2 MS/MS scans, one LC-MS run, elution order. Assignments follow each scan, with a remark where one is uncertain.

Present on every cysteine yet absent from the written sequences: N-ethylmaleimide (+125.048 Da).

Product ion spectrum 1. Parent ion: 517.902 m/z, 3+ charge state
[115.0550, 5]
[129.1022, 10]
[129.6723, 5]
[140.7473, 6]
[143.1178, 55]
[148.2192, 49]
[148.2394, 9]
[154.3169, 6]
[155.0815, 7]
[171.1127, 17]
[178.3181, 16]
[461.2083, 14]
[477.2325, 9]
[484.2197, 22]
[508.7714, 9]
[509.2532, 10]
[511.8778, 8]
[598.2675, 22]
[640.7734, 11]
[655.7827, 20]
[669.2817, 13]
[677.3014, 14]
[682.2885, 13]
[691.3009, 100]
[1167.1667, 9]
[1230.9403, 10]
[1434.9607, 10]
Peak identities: none
Best candidate: none found

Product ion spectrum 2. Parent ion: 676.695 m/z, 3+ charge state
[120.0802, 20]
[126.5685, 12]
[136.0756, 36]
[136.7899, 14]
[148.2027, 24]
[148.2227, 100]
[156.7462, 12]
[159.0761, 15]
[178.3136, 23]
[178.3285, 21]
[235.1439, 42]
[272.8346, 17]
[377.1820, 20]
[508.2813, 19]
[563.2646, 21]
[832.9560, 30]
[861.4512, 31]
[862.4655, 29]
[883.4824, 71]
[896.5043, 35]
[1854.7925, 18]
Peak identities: none
Best candidate: not identified

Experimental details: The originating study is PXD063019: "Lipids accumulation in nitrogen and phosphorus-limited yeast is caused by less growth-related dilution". Species in the dataset: Yarrowia lipolytica and Rhodotorula toruloides. Sample details: strain: IFO0880; material: cells; method: label-free data-dependent acquisition, Orbitrap Fusion Lumos. Digest: trypsin. Fragmentation | HCD.